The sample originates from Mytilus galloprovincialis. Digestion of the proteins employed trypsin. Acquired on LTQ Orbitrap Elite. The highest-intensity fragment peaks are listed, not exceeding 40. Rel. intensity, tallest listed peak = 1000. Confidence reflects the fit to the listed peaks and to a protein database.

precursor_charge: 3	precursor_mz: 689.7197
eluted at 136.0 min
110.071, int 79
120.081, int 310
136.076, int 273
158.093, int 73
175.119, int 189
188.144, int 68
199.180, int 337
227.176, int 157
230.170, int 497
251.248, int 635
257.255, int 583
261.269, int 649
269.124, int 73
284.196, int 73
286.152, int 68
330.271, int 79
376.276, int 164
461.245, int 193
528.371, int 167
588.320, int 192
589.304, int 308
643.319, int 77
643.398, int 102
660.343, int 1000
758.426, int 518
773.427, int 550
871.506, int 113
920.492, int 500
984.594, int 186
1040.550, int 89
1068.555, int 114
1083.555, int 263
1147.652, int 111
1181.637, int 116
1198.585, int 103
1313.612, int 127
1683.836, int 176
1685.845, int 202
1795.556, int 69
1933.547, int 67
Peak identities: 175.119: y1 +R, 461.245: y4 +GTQ, 589.304: y5 +Q, 660.343: y6 +A, 773.427: y7 +I, 920.492: y8 +F, 1083.555: y9 +Y, 1198.585: y10 +D, 1313.612: y11 +D, 227.176: b2 +IL, 284.196: b3 +G, 984.594: b7, 1147.652: b8 +Y, 158.093: y1-NH3, 286.152: y2-NH3, 643.319: y6-NH3, 199.180: a2, 528.371: GIK[+229.1629] internal, 588.320: K[+229.1629]DD internal, 643.398: GIK[+229.1629]D internal, 120.081: imm. F, 136.076: imm. Y, 230.170: intact tag
Assignment: ILGIK[+229.1629]DDYFIAQGTQR
Chance of being right: 99%
Elemental formula: C91[13C]4H152N23[15N]O27 | Bond coverage: 11 of 15 | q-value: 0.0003 | Taxon: Mytilus galloprovincialis | Observed mass: 2066.137 Da | Stretches of unproven order: I4-K5, G13-Q15